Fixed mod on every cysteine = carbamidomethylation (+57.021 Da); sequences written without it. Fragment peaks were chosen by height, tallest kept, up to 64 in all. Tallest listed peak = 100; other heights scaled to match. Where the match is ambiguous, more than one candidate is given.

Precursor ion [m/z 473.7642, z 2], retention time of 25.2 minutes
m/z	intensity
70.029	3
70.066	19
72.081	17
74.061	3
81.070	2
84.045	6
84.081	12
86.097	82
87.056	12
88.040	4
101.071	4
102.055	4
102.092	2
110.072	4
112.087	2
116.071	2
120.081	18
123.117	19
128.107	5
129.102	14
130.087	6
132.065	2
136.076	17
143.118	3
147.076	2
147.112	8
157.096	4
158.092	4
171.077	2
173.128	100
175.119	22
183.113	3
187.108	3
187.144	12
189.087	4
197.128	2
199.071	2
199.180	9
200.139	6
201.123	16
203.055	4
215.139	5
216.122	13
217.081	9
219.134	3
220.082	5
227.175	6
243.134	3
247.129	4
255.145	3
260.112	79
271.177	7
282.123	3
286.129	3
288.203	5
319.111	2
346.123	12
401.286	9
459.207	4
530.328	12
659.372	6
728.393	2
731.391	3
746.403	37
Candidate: SLSEEILR
Chance of being right: 99%
Chemical formula: C40H71N11O15; Monoisotopic mass: 945.5131 Da; Precursor error: +0.8 ppm; Matched intensity: 53%; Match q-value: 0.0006; Organism: Plasmodium falciparum; Observed mass: 945.514 Da; Order not shown by the fragments: S1-L2
Peak annotations:
E-H2O immonium	84.05
L/I immonium	86.10
E immonium	102.06
R-NH3 immonium	112.09
y1-NH3	158.09
a2	173.13
y1	175.12
b2-H2O	183.11
internal-SE-CO	189.09
internal-SE-H2O	199.07
internal-IL-CO	199.18
b2	201.12
internal-EI-CO	215.14
internal-SE	217.08
internal-IL	227.18
internal-EI	243.13
y2-NH3	271.18
y2	288.20
internal-SEE	346.12
y3	401.29
internal-LSEE	459.21
y4	530.33
y5	659.37
y6-H2O	728.39
y6	746.40

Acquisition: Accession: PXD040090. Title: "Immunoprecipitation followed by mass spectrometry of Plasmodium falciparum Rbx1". The origin of the sample is Plasmodium falciparum 3D7. Conditions of this sample: genotype: episomal PfRbx1-myc expression; treatment: Myc-Trap immunoprecipitation; extract: anti-Myc immunoprecipitate eluate. The protease used was trypsin. Spectra were recorded on Q Exactive HF using HCD fragmentation.